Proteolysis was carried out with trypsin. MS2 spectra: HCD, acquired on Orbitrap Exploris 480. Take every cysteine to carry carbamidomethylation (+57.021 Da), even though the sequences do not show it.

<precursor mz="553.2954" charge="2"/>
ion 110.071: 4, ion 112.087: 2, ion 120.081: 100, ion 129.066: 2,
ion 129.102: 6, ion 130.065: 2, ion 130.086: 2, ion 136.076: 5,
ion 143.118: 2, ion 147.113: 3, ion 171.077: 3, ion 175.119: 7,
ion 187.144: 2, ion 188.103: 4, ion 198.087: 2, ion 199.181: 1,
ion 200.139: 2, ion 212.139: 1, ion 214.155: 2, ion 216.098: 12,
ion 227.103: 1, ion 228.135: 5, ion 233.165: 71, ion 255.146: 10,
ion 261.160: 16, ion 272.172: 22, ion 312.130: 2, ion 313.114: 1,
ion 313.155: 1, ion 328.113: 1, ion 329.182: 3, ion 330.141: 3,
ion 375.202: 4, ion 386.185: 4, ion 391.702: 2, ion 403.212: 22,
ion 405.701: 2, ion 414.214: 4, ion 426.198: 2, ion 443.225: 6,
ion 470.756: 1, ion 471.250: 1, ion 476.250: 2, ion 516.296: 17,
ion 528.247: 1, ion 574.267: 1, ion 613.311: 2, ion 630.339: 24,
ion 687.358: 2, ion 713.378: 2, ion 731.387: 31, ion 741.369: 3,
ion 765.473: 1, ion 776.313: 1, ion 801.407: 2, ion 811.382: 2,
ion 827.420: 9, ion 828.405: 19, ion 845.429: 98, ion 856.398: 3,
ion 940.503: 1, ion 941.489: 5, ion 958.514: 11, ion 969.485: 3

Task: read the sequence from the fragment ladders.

With a charge of 2+, the precursor at m/z 553.2954 amounts to 1104.576 Da as a neutral molecule.

y ions, from the C-terminus, starting at water plus a proton (19.018):
y1 175.119: +156.101 = R
y2 272.172: +97.053 = P
y3 403.212: +131.040 = M
y4 516.296: +113.084 = L/I
y5 630.339: +114.043 = N
y6 731.387: +101.048 = T
y7 845.429: +114.042 = N
y8 958.514: +113.085 = L/I
From the end of the y ladder to the whole peptide (MH+): 147.07 = F

b series, N-terminal end first, starting from the mass of a proton (1.007):
b2 261.160: +260.153 = perhaps F + L/I (order unknown)
b3 375.202: +114.042 = N
b4 476.250: +101.048 = T

For the matched peptide, FLNTNIMPR, the calculated mass is 1104.575 Da. Telling L from I takes more than these masses.

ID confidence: 0.99
Peak annotations: y1 +R (175.12) | y2 +P (272.17) | y3 +M (403.21) | y4 +I (516.30) | y5 +N (630.34) | y6 +T (731.39) | y7 +N (845.43) | y8 +L (958.51) | b2 +FL (261.16) | b3 +N (375.20) | b4 +T (476.25) | y2-NH3 (255.15) | y3-NH3 (386.19) | y5-NH3 (613.31) | y6-H2O (713.38) | y7-H2O (827.42) | y7-NH3 (828.41) | y7-H2O 2+ (414.21) | y8-H2O (940.50) | y8-NH3 (941.49) | y8-H2O 2+ (470.76) | y8-NH3 2+ (471.25) | a2 (233.17) | int(NT-CO) (188.10) | int(NT-H2O) (198.09) | int(LN-CO) (200.14) | int(NT) (216.10) | int(LN) (228.14) | int(NTN-H2O) (312.13) | int(LNT) (329.18) | int(NTN) (330.14) | int(LNTN) (443.23) | R-NH3 immonium (112.09) | F immonium (120.08)